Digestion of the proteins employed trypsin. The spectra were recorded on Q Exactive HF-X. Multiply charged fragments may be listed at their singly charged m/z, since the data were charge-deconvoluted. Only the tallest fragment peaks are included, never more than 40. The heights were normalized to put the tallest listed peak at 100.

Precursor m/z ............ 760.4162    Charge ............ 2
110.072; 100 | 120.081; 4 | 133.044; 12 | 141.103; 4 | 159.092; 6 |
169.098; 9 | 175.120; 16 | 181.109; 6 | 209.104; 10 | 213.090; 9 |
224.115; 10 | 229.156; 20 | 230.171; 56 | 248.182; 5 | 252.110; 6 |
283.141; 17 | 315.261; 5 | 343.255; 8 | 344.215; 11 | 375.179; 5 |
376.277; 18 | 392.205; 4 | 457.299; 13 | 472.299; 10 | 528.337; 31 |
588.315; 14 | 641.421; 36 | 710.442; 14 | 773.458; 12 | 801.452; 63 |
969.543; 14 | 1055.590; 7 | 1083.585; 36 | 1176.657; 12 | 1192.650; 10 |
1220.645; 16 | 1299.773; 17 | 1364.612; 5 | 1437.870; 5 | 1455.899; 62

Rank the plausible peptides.
[TMT6plex]-NLALC[Carbamidomethyl]PANHAPL [confident]

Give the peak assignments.
imm. H (110.072) | b5 (801.452) | tag ion (230.171) | b4 (641.421) | b8 (1083.585) | b3 (528.337) | y2 (229.156) | internal-PAN (283.141) | b9 (1220.645) | b7 (969.543) | b2 (457.299) | a5 (773.458) | imm. C(cam) (133.044) | b1 (344.215) | a9 (1192.650) | internal-NH-CO (224.115) | internal-HA (209.104) | internal-PA (169.098) | a8 (1055.590) | internal-NH (252.110) | internal-HA-CO (181.109) | internal-PA-CO (141.103)

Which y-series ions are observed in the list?
y2.

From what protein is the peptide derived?
Junction plakoglobin (JUP, P14923), residues 507 to 518; the same sequence is also encoded elsewhere (other genes: 1).